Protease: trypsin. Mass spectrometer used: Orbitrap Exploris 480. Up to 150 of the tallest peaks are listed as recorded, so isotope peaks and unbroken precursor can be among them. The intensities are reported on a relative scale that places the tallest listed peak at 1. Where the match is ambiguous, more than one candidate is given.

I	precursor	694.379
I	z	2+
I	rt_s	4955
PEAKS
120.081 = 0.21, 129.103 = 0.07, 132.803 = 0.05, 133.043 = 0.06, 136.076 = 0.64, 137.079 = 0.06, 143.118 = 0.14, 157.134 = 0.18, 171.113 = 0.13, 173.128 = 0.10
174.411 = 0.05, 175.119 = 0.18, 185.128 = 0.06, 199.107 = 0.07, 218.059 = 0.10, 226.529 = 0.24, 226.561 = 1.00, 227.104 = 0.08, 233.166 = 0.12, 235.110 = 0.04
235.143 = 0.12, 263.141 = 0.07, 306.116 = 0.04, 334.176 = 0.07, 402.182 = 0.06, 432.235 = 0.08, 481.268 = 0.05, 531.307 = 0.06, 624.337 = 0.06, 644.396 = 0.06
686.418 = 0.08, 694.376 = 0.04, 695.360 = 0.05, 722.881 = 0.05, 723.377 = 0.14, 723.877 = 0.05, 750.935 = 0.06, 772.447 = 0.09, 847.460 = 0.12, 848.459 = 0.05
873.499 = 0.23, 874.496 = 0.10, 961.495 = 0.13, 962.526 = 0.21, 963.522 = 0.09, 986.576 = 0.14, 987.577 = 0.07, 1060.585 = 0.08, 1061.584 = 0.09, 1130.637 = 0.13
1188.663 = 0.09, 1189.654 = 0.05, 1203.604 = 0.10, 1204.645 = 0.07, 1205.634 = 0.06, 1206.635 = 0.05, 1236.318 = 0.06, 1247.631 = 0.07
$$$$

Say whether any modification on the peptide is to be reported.
Yes, it has carbamidomethylation on C4.

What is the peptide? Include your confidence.
ALGC[+57.0215]LTQLVWAR
Confidence in the match: secure
Close rivals: none

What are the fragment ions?
133.043: C(cam) immonium, 157.134: a2, 175.119: y1, 185.128: b2, 402.182: b4, 432.235: y3, 531.307: y4, 644.396: y5, 694.376: p 2+, 772.447: y6, 873.499: y7, 874.496: y7 isotope, 986.576: y8, 987.577: y8 isotope

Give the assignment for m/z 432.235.
m/z 432.235 is y3: the last 3 residues (WAR), charge 1+.